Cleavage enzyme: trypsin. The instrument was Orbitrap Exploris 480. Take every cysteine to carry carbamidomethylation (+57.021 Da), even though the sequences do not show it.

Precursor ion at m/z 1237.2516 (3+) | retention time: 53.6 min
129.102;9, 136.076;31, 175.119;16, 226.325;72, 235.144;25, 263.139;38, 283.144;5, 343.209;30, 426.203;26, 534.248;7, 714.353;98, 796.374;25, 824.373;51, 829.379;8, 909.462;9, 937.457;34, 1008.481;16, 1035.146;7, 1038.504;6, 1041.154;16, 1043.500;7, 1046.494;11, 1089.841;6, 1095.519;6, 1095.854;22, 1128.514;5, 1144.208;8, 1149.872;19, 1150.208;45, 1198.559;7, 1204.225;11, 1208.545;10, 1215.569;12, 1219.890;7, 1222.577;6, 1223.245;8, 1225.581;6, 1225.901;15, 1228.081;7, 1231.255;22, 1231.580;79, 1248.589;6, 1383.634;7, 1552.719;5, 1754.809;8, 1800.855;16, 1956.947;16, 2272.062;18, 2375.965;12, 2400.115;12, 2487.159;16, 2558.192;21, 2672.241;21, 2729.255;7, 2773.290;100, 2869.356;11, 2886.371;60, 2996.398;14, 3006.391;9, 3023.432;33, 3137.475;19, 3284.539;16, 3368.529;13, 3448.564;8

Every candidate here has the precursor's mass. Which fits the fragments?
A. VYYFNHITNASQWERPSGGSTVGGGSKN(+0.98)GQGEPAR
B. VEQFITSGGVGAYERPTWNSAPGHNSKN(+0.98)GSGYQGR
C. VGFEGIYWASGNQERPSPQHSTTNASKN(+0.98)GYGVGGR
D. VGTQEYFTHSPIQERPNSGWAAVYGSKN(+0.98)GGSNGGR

Best fit: A
Matched b and y fragment ions: 25 for A, 2 for B, 2 for C and 1 for D.

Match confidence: near certain, 99%
Fragment matches:
175.119: y1
343.209: y3
714.353: y7
829.379: y8
1215.569: y13
1800.855: y20
1956.947: y21
1043.500: y22(2+)
2272.062: y23
2400.115: y24
2487.159: y25
2558.192: y26
2672.241: y27
2773.290: y28
2886.371: y29
3023.432: y30
3137.475: y31
3284.539: y32
1149.872: y33(3+)
1204.225: y34(3+)
263.139: b2
426.203: b3
824.373: b6
937.457: b7
1038.504: b8
1198.559: b21(2+)
2996.398: b28
2869.356: y29-NH3
3006.391: y30-NH3
1095.519: b19-H2O(2+)
235.144: a2
796.374: a6
909.462: a7
1231.255: prec-H2O(3+)
1231.580: prec-NH3(3+)
136.076: immonium Y
1150.208: y33(3+) iso1